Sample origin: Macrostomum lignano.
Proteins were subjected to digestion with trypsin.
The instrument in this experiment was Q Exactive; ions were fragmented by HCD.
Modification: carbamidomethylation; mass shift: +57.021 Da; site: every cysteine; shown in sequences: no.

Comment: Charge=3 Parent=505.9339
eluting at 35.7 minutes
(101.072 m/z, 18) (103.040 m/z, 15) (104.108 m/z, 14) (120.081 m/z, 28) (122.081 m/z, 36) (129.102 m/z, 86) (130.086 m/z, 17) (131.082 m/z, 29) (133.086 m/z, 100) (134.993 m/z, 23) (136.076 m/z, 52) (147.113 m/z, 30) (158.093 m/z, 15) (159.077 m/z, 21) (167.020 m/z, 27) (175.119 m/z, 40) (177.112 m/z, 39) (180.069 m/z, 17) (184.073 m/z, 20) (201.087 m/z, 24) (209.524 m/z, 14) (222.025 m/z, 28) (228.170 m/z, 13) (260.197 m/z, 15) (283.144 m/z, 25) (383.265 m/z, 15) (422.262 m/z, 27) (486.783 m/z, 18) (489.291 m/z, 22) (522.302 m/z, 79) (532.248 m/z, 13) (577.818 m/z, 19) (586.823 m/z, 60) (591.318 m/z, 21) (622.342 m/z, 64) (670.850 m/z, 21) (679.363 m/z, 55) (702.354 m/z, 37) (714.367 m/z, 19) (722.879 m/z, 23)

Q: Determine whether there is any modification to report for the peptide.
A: No, none to report.

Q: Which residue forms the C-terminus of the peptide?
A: Arginine [R].

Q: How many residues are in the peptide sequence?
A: It contains 14 residues.

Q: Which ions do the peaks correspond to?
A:
175.119	y1 +R
422.262	y7^2
486.783	y8^2 +E
522.302	y9^2 +A
586.823	y10^2 +E
622.342	y11^2 +A
679.363	y12^2 +N
722.879	y13^2 +S
159.077	b2 +AS
158.093	y1-NH3
577.818	y10-H2O^2
670.850	y12-NH3^2
714.367	y13-NH3^2
131.082	a2
101.072	imm. Q

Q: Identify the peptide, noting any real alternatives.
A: ASNAEAEVQALTRR
Probability: 99%
Close rivals: -